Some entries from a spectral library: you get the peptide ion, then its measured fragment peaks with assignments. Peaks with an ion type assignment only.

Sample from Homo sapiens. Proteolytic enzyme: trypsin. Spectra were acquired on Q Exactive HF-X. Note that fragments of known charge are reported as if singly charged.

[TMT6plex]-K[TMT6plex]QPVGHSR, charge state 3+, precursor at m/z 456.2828
110.071; 0.320 (Imm-H)
112.087; 0.137 (Imm-R-NH3)
158.092; 0.111 (y1-NH3)
175.119; 0.523 (y1)
230.170; 0.441 (tag ion)
245.125; 0.050 (y2-NH3)
262.152; 0.064 (y2)
559.434; 0.220 (a1)
587.428; 0.165 (b1)
652.353; 0.178 (y6)
687.493; 0.265 (a2)
715.487; 0.393 (b2)
968.630; 0.233 (b5)
1077.693; 0.181 (a6)
1105.687; 0.046 (b6)
1366.834; 1.000 (precursor)
How sure: 0.99

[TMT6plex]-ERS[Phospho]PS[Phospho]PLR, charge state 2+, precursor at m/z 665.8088
112.087; 0.404 (Imm-R-NH3)
157.108; 0.177 (y1-H2O)
175.119; 1.000 (y1)
230.170; 0.381 (tag ion)
359.213; 0.210 (b1)
367.245; 0.133 (y3-H2O)
385.256; 0.698 (y3)
515.314; 0.175 (b2)
551.331; 0.724 (y5-H3PO4)
584.336; 0.481 (b3-H3PO4)
How sure: 0.99

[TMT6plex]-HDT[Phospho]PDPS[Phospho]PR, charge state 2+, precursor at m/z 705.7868
110.071; 0.065 (Imm-H)
112.087; 0.035 (Imm-R-NH3)
158.092; 0.017 (y1-NH3)
175.119; 0.110 (y1)
230.170; 0.126 (tag ion)
254.161; 0.019 (y2-H2O)
255.145; 0.032 (y2-NH3)
272.172; 0.280 (y2)
339.234; 0.029 (a1)
367.229; 0.098 (b1)
438.246; 1.000 (y4-H3PO4)
482.256; 0.130 (b2)
536.222; 0.025 (y4)
565.294; 0.279 (b3-H3PO4)
650.327; 0.052 (y6-H3PO4)
777.374; 0.271 (b5-H3PO4)
875.350; 0.058 (b5)
How sure: 0.99

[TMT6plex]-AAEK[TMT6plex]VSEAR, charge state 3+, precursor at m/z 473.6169
112.087; 0.056 (Imm-R-NH3)
158.092; 0.091 (y1-NH3)
175.119; 0.351 (y1)
229.130; 0.049 (y2-NH3)
230.170; 0.378 (tag ion)
246.156; 0.433 (y2)
273.213; 0.036 (a1)
301.207; 0.061 (b1)
372.245; 0.034 (b2)
479.310; 0.075 (b5^2+)
501.287; 0.045 (b3)
858.545; 0.149 (b4)
918.555; 0.042 (y6)
1026.635; 0.055 (b6-H2O)
1044.646; 0.140 (b6)
1118.636; 0.061 (y8)
1145.693; 0.185 (a7)
1173.688; 0.327 (b7)
1418.834; 1.000 (precursor)
How sure: 0.99